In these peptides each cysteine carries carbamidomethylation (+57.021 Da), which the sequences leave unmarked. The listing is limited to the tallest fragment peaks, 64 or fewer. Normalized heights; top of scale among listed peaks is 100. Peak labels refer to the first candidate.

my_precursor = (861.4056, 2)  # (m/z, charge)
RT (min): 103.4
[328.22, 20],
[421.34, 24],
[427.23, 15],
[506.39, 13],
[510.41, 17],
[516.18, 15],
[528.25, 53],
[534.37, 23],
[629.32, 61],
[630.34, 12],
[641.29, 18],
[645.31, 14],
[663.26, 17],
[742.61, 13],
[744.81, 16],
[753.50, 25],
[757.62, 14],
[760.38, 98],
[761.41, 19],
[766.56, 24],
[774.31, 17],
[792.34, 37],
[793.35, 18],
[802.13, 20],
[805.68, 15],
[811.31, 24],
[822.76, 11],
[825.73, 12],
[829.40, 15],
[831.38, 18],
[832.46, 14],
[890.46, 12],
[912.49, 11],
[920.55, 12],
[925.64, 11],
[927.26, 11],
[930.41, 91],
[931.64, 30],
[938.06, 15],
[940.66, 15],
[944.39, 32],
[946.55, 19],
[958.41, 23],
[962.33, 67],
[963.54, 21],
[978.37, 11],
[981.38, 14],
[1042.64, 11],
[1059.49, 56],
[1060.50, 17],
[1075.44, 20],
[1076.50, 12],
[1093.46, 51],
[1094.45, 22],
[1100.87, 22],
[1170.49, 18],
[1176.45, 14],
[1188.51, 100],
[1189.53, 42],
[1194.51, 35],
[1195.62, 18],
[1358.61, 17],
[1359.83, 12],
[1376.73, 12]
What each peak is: 328.22 y_3 +HAT; 427.23 y_4 +V; 528.25 y_5 +T; 629.32 y_6 +T; 760.38 y_7 +M; 930.41 y_9 +GL; 1059.49 y_10 +E; 1188.51 y_11 +E; 1358.61 y_13 +GI; 753.50 y_14 2+ +F; 534.37 b_5; 663.26 b_6 +E; 792.34 b_7 +E; 962.33 b_9 +GL; 1093.46 b_10 +M; 1194.51 b_11 +T; 912.49 y_9-H2O; 1170.49 y_11-H2O; 516.18 b_5-H2O; 645.31 b_6-H2O; 774.31 b_7-H2O; 831.38 b_8-H2O; 944.39 b_9-H2O; 1075.44 b_10-H2O; 1176.45 b_11-H2O; 630.34 y_6 isotope; 761.41 y_7 isotope; 793.35 b_7 isotope; 1060.50 y_10 isotope; 1076.50 b_10-H2O isotope; 1094.45 b_10 isotope; 1189.53 y_11 isotope; 1195.62 b_11 isotope
Peptide call: DTFGIEEGLMTTVHAT (prob. 99%)
Mods: none; Calculated mass: 1720.7978 Da; Precursor mass error: -0.7 ppm; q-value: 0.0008; Measured neutral mass: 1720.797 Da; Specificity: one end was not made by the enzyme

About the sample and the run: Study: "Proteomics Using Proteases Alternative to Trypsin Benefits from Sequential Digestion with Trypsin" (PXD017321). The sample is from Schizosaccharomyces pombe OY26. Experimental condition: strain: oy26; material: whole cell lysate; extract: in-gel digest with AspN. Protease used: Asp-N. Fragment spectra were generated by CID and measured on LTQ Orbitrap Elite. Fragment tolerance: 0.5 m/z.